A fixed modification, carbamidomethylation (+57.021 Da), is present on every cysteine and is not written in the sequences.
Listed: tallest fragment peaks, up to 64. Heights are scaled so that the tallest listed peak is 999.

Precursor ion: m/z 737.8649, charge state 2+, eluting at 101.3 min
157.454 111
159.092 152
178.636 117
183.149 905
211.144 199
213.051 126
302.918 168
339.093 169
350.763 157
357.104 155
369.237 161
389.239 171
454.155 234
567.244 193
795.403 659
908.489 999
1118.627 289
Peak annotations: 389.239 [y3]; 795.403 [y6]; 908.489 [y7]; 1118.627 [y9]; 213.051 [b2]; 357.104 [b4]; 454.155 [b5]; 567.244 [b6]; 339.093 [b4-H2O]; 183.149 [internal-PI-CO]; 211.144 [internal-PI]; 159.092 [immonium W]
Best match: DN[Ammonia-loss]GSPILGYWLEK
ID confidence: 75%

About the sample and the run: The origin of the sample is Mus musculus. Protease for the digest: trypsin. Instrument of acquisition: Q Exactive.